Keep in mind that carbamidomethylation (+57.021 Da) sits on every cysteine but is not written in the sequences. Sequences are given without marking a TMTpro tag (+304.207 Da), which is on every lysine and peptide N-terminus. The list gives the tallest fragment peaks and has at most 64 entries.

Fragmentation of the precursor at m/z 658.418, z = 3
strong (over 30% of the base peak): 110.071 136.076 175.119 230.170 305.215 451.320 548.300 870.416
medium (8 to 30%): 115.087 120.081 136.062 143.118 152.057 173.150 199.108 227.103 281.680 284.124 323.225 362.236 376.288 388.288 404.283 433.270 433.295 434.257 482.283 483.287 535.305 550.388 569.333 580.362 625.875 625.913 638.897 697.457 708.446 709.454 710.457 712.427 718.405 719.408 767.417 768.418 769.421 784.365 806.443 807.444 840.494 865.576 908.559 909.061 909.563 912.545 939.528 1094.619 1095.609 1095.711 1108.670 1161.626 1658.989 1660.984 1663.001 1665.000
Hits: {"GAKPVTNFVK": "99%"}
Elemental formula: C73[13C]21H156N16[15N]6O22
Monoisotopic mass: 1972.2291 Da
Intensity explained: 26%
Bond coverage: 7 of 9
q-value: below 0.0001
Source protein: GRAM domain-containing protein 4 (GRAMD4, Q6IC98)
Protein's organism: Homo sapiens
Neutral mass: 1972.232 Da
Residues whose order the peaks leave open: P4-V5, T6-N7
Marked peaks:
ion	m/z
imm F	120.081
cleaved tag	305.215
b1+	362.236
b2+	433.270
b3++	433.295
y1+	451.320
y2+	550.388
b7++	638.897
y3+	697.457
b8++	712.427
b3+	865.576
y5+	912.545
y7+	1108.670

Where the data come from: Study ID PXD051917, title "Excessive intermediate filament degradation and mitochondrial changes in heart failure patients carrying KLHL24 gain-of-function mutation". Source species: Homo sapiens. The protein sample was treated with trypsin for digestion. Spectra from Orbitrap Exploris 480, fragmentation method HCD.